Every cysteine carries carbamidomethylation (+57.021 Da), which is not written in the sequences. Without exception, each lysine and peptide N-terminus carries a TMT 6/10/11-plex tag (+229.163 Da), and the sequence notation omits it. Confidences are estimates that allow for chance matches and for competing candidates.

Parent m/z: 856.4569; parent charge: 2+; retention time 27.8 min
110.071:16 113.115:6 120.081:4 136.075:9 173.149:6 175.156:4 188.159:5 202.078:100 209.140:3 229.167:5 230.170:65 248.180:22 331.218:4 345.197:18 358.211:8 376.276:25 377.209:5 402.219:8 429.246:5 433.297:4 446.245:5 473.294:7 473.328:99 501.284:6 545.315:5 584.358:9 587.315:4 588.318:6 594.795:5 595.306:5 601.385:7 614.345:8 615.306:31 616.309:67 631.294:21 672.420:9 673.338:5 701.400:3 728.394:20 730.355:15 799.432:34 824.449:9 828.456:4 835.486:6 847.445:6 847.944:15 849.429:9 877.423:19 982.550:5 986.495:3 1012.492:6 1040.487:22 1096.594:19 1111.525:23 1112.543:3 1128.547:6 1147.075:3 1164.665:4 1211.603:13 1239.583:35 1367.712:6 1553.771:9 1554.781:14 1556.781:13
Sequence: DGVDGGFYAQPK - very high, 99%
Monoisotopic mass: 1710.8983 Da; Measured neutral mass: 1710.899 Da
Fragment annotation:
473.328,y2
616.309,b4
230.170,cleaved tag
1239.583,b10
376.276,y1
1111.525,b9
1040.487,b8
1096.594,y8
877.423,b7
345.197,b1
847.944,p-NH3++
730.355,b6
584.358,y3-NH3
672.420,y4
849.429,a7
136.075,Y immonium
402.219,b2
473.294,a3
601.385,y3
835.486,y5
1367.712,y11
588.318,a4
847.445,p-H2O++
501.284,b3
1012.492,a8
673.338,b5
982.550,y6
120.081,F immonium

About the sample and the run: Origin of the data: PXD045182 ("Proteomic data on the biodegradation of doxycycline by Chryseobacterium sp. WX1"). The sample was prepared from Chryseobacterium sp. P567. Recorded for this sample: strain: WX1; material: cells; time: 24 h; medium: doxycycline degradation medium. Proteins were digested with trypsin. Mass spectrometer Orbitrap Exploris 480, fragmentation HCD.